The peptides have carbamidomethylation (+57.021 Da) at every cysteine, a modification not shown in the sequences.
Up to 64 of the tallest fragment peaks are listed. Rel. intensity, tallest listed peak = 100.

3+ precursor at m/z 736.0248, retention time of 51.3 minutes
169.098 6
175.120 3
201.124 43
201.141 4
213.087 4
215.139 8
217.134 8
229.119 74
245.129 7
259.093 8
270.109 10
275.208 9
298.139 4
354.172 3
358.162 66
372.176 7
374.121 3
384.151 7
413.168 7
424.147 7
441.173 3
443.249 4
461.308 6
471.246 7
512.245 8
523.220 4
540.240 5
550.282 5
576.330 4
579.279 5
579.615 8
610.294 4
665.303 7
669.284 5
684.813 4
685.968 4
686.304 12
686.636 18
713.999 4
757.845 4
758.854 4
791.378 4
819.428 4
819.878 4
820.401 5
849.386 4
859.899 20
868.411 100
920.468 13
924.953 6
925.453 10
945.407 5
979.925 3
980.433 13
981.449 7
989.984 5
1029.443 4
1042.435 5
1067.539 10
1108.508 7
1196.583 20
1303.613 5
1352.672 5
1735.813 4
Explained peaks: 201.12 = a2; 229.12 = b2; 259.09 = int EE; 270.11 = int PGD; 275.21 = y2; 358.16 = b3; 372.18 = int EEL; 384.15 = int PGDN; 441.17 = int PGDNG; 443.25 = a4; 461.31 = y4; 471.25 = b4; 540.24 = int PGDNGV; 550.28 = b5-H2O; 576.33 = y5; 791.38 = y14++; 819.43 = y7; 819.88 = y15++; 859.90 = y16-NH3++; 868.41 = y16++; 920.47 = y8; 924.95 = y17++; 925.45 = y17++ isotope; 1067.54 = y9; 1196.58 = y10; 1352.67 = y12; 1735.81 = y16
Possible identities:
1) VEELPGDNGVEFTQDDSVKK, very high, 99%
Elemental formula: C94H148N24O37
Monoisotopic mass: 2205.0437 Da
Error: +4.0 ppm
Precursor neutral mass: 2205.053 Da
Stretches of unproven order: V1-E2, D7-N8, G9-V10, Q14-D15, S17-V18

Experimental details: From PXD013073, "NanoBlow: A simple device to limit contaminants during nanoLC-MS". Sample organism: Mus musculus. The study tests a simple gas-curtain device (NanoBlow) that keeps contaminant ions out of the mass spectrometer inlet during nanoLC-MS. A mouse brain tryptic digest was injected repeatedly at two peptide loads to follow contaminant build-up and peptide identifications over many injections. Recorded for this sample: material: brain tryptic digest; dose: 100 ng peptide injected. enzyme=trypsin. The instrument in this experiment was Q Exactive; ions were fragmented by HCD.